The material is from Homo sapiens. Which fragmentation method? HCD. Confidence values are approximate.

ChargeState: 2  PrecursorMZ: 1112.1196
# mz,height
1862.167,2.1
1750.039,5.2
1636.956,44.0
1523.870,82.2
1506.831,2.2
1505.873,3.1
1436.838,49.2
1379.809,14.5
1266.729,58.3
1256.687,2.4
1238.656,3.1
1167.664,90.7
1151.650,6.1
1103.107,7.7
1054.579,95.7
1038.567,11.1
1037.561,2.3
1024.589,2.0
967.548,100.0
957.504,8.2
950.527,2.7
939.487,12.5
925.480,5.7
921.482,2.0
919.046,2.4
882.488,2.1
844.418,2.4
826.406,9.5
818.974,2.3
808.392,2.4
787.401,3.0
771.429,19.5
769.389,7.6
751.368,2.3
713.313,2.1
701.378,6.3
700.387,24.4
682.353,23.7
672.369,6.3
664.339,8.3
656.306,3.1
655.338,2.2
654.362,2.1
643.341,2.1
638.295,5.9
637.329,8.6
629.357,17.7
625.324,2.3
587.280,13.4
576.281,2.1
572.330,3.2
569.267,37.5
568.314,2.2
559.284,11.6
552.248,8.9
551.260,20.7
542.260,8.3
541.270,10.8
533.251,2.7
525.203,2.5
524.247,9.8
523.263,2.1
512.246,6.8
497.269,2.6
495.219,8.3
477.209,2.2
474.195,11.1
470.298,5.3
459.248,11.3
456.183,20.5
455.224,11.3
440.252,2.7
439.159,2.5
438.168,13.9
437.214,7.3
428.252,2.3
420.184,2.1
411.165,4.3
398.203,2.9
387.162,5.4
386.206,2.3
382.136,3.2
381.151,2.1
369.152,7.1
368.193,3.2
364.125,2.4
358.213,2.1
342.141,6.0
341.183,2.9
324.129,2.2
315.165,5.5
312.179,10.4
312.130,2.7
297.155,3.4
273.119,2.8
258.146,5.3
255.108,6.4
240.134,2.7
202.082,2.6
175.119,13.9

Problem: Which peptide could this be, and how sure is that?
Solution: GGSAGGSIISGLVLSPVAAGLFHR - confident, 99%

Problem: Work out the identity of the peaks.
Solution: 175.119 [y(1)], 312.179 [y(2)], 459.248 [y(3)], 572.330 [y(4)], 629.357 [y(5)], 700.387 [y(6)], 771.429 [y(7)], 967.548 [y(9)], 1054.579 [y(10)], 1167.664 [y(11)], 1266.729 [y(12)], 1379.809 [y(13)], 1436.838 [y(14)], 1636.956 [y(16)], 818.974 [y(16)^2+], 1750.039 [y(17)], 919.046 [y(18)^2+], 202.082 [b(3)], 273.119 [b(4)], 387.162 [b(6)], 474.195 [b(7)], 587.280 [b(8)], 787.401 [b(10)], 844.418 [b(11)], 957.504 [b(12)], 1256.687 [b(15)], 950.527 [y(9)-17], 1037.561 [y(10)-17], 1505.873 [y(15)-18], 1506.831 [y(15)-17], 255.108 [b(4)-18], 312.130 [b(5)-18], 369.152 [b(6)-18], 456.183 [b(7)-18], 569.267 [b(8)-18], 682.353 [b(9)-18], 769.389 [b(10)-18], 826.406 [b(11)-18], 939.487 [b(12)-18], 1038.567 [b(13)-18], 1151.650 [b(14)-18], 559.284 [a(8)], 1103.107 [precursor-18^2+], 240.134 [int(GSI-18)], 258.146 [int(GSI)], 315.165 [int(GGSI)]

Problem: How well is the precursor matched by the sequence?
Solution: Theoretical m/z 1112.1159; mass error +3.4 ppm.

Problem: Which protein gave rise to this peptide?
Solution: Carboxylesterase 3 (CES3, Q6UWW8), residues 227 to 250.

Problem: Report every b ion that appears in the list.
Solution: b3, b4, b6, b7, b8, b10, b11, b12 and b15.